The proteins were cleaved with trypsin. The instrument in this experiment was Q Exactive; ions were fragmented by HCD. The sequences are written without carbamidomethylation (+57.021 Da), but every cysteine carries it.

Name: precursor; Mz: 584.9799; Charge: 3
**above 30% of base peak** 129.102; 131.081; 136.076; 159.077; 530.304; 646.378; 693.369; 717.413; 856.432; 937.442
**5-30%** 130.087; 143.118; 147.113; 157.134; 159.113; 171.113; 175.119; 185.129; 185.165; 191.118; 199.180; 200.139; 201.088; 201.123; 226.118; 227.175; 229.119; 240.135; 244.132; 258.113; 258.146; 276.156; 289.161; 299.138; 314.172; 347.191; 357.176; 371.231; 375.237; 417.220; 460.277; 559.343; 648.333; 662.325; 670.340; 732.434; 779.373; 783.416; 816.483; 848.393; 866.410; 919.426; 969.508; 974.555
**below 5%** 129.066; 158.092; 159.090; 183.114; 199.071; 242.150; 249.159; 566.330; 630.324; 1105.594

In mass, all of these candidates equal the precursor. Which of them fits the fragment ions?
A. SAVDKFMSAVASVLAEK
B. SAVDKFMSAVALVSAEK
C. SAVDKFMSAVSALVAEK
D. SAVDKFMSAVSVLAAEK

Select A (SAVDKFMSAVASVLAEK).

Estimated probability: 99%
Matched peaks:
147.113: y1+ +K
276.156: y2+ +E
347.191: y3+ +A
460.277: y4+ +L
559.343: y5+ +V
646.378: y6+ +S
717.413: y7+ +A
816.483: y8+ +V
974.555: y10+ +SA
1105.594: y11+ +M
159.077: b2+ +SA
258.146: b3+ +V
648.333: b6+ +DKF
779.373: b7+ +M
866.410: b8+ +S
937.442: b9+ +A
129.102: y1-H2O+
130.087: y1-NH3+
240.135: b3-H2O+
630.324: b6-H2O+
848.393: b8-H2O+
919.426: b9-H2O+
131.081: a2+
143.118: internal-AV-CO
157.134: internal-LA-CO
171.113: internal-AV
185.129: internal-LA
201.088: internal-AE
242.150: internal-AVA
314.172: internal-LAE
371.231: internal-ASVL